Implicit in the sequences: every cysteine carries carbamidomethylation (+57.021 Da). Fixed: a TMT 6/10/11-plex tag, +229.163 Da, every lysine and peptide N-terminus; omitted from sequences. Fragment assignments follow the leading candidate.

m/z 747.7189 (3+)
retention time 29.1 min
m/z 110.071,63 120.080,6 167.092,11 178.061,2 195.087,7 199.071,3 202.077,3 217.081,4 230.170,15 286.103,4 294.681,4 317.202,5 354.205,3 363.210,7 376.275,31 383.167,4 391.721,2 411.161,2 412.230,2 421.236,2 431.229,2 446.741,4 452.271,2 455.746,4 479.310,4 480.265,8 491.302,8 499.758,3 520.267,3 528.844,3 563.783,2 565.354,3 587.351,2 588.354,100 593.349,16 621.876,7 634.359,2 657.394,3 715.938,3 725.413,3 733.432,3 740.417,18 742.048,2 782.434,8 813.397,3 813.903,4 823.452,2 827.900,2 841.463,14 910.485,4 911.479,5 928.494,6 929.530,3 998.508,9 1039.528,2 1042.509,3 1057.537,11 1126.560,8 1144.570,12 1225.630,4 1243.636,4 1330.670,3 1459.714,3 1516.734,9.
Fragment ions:
m/z 376.275: y(1) +K
m/z 491.302: y(2) +D
m/z 588.354: y(3) +P
m/z 294.681: y(3)^2
m/z 725.413: y(4) +H
m/z 363.210: y(4)^2
m/z 782.434: y(5) +G
m/z 391.721: y(5)^2
m/z 911.479: y(6) +E
m/z 998.508: y(7) +S
m/z 499.758: y(7)^2
m/z 317.202: b(1) +S
m/z 480.265: b(2) +Y
m/z 593.349: b(3) +L
m/z 740.417: b(4) +F
m/z 841.463: b(5) +T
m/z 928.494: b(6) +S
m/z 1057.537: b(7) +E
m/z 1144.570: b(8) +S
m/z 1243.636: b(9) +V
m/z 1330.670: b(10) +S
m/z 1459.714: b(11) +E
m/z 1516.734: b(12) +G
m/z 354.205: y(4)-H2O^2
m/z 823.452: b(5)-H2O
m/z 910.485: b(6)-H2O
m/z 1039.528: b(7)-H2O
m/z 1126.560: b(8)-H2O
m/z 1225.630: b(9)-H2O
m/z 452.271: a(2)
m/z 565.354: a(3)
m/z 742.048: parent-NH3^3
m/z 167.092: internal GH-CO
m/z 195.087: internal GH
m/z 199.071: internal SE-H2O
m/z 217.081: internal SE
m/z 411.161: internal SEGH
m/z 110.071: imm. H
m/z 120.080: imm. F
m/z 230.170: whole tag
Leading candidate: SYLFTSESVSEGHPDK
Confidence: 0.99
Theoretical neutral mass: 2240.1367 Da; Cleavages seen: 15 of 15; Measured neutral mass: 2240.135 Da

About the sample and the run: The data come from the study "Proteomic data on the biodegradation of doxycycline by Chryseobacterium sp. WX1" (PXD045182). Taxonomy: Chryseobacterium sp. P567. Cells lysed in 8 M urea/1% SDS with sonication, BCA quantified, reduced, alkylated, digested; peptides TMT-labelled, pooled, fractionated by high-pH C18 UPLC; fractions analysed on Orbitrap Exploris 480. The sample: strain: WX1; material: cells; time: 24 h; medium: doxycycline degradation medium. Proteins were digested with trypsin. Tandem mass spectra were obtained on Orbitrap Exploris 480 by means of HCD fragmentation.